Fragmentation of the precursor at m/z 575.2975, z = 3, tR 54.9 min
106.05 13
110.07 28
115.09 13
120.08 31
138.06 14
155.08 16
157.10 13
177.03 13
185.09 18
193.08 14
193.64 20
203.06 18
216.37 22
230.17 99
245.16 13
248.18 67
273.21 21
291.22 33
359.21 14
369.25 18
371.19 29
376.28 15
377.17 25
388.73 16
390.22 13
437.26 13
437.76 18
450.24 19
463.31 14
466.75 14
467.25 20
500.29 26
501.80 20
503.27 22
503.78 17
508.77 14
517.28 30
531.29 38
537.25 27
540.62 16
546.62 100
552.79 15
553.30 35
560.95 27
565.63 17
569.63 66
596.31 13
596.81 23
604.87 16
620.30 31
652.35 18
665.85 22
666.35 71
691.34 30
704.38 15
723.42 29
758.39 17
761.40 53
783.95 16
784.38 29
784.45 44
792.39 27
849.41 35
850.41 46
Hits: {"[TMT6plex]-RMFGGPGTASRPSSS": "99%"}
Chemical formula: C69[13C]4H119N22[15N]O23S; Calculated monoisotopic mass: 1722.8674 Da; Mass error: +1.9 ppm; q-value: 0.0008; Protein match: Vimentin (VIM, P08670); Taxon: Homo sapiens; Neutral mass: 1722.871 Da; Residues the ladder does not order: M2-P6, P12-S13
Ion assignments:
y1+: 106.05
Imm-F: 120.08
y2+: 193.08
b1++: 193.64
cleaved tag: 230.17
y4+: 377.17
b7++: 466.75
b2-NH3+: 500.29
b8++: 517.28
b9++: 552.79
precursor-NH3+++: 569.63
b10++: 596.31
y6+: 620.30
b11-NH3++: 665.85
y7+: 691.34
b4-NH3+: 704.38
b5-NH3+: 761.40
y8+: 792.39
y9+: 849.41

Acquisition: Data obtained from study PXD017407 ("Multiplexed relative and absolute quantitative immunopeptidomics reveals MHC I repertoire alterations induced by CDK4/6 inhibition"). The sample analysed here came from Homo sapiens. The study develops a quantitative immunopeptidomics platform that uses heavy isotope-coded peptide MHC standards and TMT multiplexing to measure MHC class I peptide repertoire changes. Melanoma cell lines were treated with the CDK4/6 inhibitor palbociclib (1 or 10 µM, 72 h) or DMSO, with three biological replicates per condition pooled into TMT 6-plex runs; interferon-gamma stimulation was also profiled. Sample conditions: strain: SK-MEL-28; material: cultured cells; extract: MHC class I immunoprecipitated peptides. Digestion enzyme: trypsin. Precursors were fragmented using HCD; instrument: Q Exactive HF.